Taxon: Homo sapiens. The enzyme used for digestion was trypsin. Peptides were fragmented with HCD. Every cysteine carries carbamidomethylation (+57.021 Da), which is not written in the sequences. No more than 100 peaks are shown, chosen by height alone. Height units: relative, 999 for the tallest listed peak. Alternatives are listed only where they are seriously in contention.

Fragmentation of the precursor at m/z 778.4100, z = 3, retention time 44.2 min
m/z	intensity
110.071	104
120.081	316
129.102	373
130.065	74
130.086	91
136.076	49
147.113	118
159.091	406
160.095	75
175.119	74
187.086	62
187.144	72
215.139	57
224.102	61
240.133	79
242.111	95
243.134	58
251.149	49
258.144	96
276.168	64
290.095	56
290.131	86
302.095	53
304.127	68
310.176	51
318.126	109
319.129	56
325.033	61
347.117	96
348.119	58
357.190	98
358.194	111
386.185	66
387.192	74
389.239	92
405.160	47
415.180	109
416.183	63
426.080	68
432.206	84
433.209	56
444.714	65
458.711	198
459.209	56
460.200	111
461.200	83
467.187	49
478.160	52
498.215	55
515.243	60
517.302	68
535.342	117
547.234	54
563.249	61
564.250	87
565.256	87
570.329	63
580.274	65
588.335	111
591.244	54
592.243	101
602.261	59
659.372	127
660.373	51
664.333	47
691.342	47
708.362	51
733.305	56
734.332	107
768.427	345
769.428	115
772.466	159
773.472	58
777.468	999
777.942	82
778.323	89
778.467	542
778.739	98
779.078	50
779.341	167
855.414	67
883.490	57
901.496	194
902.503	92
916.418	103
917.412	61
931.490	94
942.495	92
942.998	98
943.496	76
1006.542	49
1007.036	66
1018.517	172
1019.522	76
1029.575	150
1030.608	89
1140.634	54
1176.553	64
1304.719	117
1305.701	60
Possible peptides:
* SSFKDVDHLFQKELAAQLEK (confidence 99%)
Mods: none; Elemental formula: C105H165N27O33; Intensity explained: 30%; Protein: Guanylate-binding protein 1 (GBP1, P32455); Protein positions: 371-390; Taxon: Homo sapiens; Order not shown by the fragments: S1-F3, D7-H8, F10-K12, E13-L14, L18-E19
Annotation: 110.07 (imm(H)), 120.08 (imm(F)), 129.10 (y1-H2O), 130.09 (y1-NH3), 147.11 (y1), 258.14 (y2-H2O), 304.13 (b3-H2O), 389.24 (y3), 458.71 (b8^2), 459.21 (b8^2+i), 467.19 (internal DVDH), 517.30 (y4), 565.26 (b5), 570.33 (y5-H2O), 580.27 (b10-NH3^2), 588.34 (y5), 659.37 (y6), 660.37 (y6+i), 664.33 (b6), 883.49 (y8-H2O), 901.50 (y8), 902.50 (y8+i), 916.42 (b8), 942.50 (y16^2), 943.00 (y16^2+i), 943.50 (y16^2+2i), 1006.54 (y17^2), 1007.04 (y17^2+i), 1140.63 (y10-NH3), 1304.72 (y11)